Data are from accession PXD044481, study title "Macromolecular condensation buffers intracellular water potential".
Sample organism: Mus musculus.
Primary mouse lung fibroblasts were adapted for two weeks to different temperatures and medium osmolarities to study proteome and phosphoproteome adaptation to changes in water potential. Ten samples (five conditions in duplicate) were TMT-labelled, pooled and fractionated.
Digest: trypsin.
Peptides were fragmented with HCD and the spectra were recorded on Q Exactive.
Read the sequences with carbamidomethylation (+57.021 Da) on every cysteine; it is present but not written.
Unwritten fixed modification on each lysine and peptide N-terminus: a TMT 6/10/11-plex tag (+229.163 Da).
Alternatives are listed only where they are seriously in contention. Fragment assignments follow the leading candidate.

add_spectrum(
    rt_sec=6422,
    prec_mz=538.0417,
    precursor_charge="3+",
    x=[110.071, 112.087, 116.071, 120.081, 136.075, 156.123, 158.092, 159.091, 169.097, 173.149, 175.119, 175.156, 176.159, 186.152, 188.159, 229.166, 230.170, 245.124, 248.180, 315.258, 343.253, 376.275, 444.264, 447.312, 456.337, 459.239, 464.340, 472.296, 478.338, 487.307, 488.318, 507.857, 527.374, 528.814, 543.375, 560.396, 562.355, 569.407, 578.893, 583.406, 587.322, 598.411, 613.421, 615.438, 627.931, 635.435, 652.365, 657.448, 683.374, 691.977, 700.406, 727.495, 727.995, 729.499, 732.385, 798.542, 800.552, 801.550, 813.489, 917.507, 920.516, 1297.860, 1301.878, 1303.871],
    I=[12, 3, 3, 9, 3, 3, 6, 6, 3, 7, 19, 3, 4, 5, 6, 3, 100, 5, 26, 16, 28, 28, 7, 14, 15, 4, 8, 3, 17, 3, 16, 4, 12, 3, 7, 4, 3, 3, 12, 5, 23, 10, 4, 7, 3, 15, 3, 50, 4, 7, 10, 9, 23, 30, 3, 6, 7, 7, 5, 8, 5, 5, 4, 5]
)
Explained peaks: 376.275 is y1, 447.312 is y2, 560.396 is y3, 657.448 is y4, 507.857 is y5 2+, 543.375 is y6 2+, 578.893 is y7 2+, 635.435 is y8 2+, 343.253 is b1, 456.337 is b2, 527.374 is b3, 598.411 is b4, 478.338 is b5 2+, 583.406 is b7 2+, 315.258 is a1, 613.421 is internal LAAK, 230.170 is whole tag
Peptide call: LLAAKPLAK (99%)
Calculated monoisotopic mass: 1611.1056 Da | Mass error: -1.4 ppm | Backbone bonds with an ion: 8 of 8 | Taxon: Mus musculus | Observed mass: 1611.103 Da | Stretches of unproven order: none